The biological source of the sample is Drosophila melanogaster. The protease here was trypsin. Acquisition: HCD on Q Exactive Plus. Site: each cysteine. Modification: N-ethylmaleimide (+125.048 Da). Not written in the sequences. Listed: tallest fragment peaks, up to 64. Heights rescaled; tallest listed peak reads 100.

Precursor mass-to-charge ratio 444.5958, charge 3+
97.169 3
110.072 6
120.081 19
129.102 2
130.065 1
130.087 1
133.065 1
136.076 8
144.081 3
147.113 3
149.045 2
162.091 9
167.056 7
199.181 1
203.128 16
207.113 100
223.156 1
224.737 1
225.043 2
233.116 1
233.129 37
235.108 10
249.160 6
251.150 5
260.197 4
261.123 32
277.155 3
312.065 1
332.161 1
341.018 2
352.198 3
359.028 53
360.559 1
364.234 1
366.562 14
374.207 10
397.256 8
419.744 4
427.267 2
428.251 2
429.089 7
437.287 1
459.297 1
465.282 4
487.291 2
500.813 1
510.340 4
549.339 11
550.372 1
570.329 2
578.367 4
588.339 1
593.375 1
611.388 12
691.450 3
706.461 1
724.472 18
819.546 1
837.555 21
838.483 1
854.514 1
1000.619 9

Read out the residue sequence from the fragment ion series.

Precursor: m/z 444.5958; charge: 3+; neutral mass: 1330.766 Da.

From the C-terminus, the y series, with water plus one proton (19.018) as its origin:
y1 147.113: +128.095 = K
y2 260.197: +113.084 = L/I
y3 397.256: +137.059 = H
y4 510.340: +113.084 = L/I
y5 611.388: +101.048 = T
y6 724.472: +113.084 = L/I
y7 837.555: +113.083 = L/I
y8 1000.619: +163.064 = Y
Spacing between the final y ion and MH+: 331.15 = a gap, left open

Take a proton (1.007) as the start and read the b series from the N-terminus:
b2 235.108: +234.101 = a gap (could be A + Y, or F + S, or H + P, in either order)
b3 332.161: +97.053 = P

What the steps support is [gap 234.101]PYLLTLHLK; they leave the rest open. L is written for L/I.

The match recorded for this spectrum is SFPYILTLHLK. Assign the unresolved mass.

The gap of 234.101 is SF, calculated 234.100.
Whole peptide: calculated 1330.765 Da, measured 1330.766.

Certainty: very high
Explained peaks:
  110.072 H immonium
  120.081 F immonium
  129.102 y1-H2O
  130.087 y1-NH3
  136.076 Y immonium
  147.113 y1
  207.113 a2
  223.156 internal LH-CO
  233.129 internal PY-CO
  235.108 b2
  249.160 internal YI-CO
  251.150 internal LH
  260.197 y2
  261.123 internal PY
  277.155 internal YI
  332.161 b3
  352.198 internal TLH
  364.234 internal LHL
  366.562 y9³⁺
  374.207 internal PYI
  397.256 y3
  465.282 internal LTLH
  487.291 internal PYIL
  500.813 y8²⁺
  510.340 y4
  549.339 y9²⁺
  588.339 internal PYILT
  593.375 y5-H2O
  611.388 y5
  706.461 y6-H2O
  724.472 y6
  819.546 y7-H2O
  837.555 y7
  1000.619 y8